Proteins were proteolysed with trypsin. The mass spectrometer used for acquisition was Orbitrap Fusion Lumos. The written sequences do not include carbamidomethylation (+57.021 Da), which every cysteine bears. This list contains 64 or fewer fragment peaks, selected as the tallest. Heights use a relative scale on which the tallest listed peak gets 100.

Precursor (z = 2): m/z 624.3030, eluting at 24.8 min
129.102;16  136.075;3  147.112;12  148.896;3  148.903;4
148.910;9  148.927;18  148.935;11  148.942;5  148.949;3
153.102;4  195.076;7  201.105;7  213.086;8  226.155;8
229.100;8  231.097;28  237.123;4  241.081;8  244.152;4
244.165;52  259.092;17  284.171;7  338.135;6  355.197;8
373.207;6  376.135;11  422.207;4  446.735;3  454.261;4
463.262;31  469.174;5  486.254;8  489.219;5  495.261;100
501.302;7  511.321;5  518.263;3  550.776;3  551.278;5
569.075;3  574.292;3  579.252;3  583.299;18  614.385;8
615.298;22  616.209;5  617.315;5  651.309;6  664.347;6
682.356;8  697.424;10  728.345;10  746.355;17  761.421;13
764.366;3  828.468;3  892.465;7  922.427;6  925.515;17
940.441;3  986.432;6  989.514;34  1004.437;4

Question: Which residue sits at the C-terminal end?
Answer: Lysine, i.e. K.

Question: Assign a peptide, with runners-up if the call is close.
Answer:
  EEPMM(+15.99)LKEPK (99%)

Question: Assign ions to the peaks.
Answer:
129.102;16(y1-H2O)  136.075;3(none)  147.112;12(y1)  148.896;3(none)  148.903;4(none)
148.910;9(none)  148.927;18(none)  148.935;11(none)  148.942;5(none)  148.949;3(none)
153.102;4(none)  195.076;7(none)  201.105;7(internal-PM-CO)  213.086;8(none)  226.155;8(y2-H2O)
229.100;8(internal-PM)  231.097;28(a2)  237.123;4(none)  241.081;8(b2-H2O)  244.152;4(none)
244.165;52(y2)  259.092;17(b2)  284.171;7(none)  338.135;6(b3-H2O)  355.197;8(y3-H2O)
373.207;6(y3)  376.135;11(internal-PMM(+15.99))  422.207;4(none)  446.735;3(y7 2+)  454.261;4(none)
463.262;31(y8-CH4SO 2+)  469.174;5(b4-H2O)  486.254;8(y8-H2O 2+)  489.219;5(internal-PMM(+15.99)L)  495.261;100(y8 2+)
501.302;7(y4)  511.321;5(none)  518.263;3(internal-M(+15.99)LKE)  550.776;3(y9-H2O 2+)  551.278;5(none)
569.075;3(none)  574.292;3(none)  579.252;3(none)  583.299;18(none)  614.385;8(y5)
615.298;22(precursor-H2O 2+)  616.209;5(b5-H2O)  617.315;5(internal-PMM(+15.99)LK)  651.309;6(none)  664.347;6(none)
682.356;8(none)  697.424;10(y6-CH4SO)  728.345;10(none)  746.355;17(internal-PMM(+15.99)LKE)  761.421;13(y6)
764.366;3(none)  828.468;3(y7-CH4SO)  892.465;7(y7)  922.427;6(none)  925.515;17(y8-CH4SO)
940.441;3(b8-CH4SO)  986.432;6(b8-H2O)  989.514;34(y8)  1004.437;4(b8)

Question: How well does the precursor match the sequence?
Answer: Against the calculated m/z of 624.3041, the error is -1.8 ppm.

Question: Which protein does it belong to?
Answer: Peptidase M16 (CUC04_10990, A0A2G9IDH9), residues 502 to 511; the same sequence is also encoded elsewhere (other genes: 13).

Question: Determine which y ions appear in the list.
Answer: y1, y2, y3, y4, y5, y6, y7 and y8.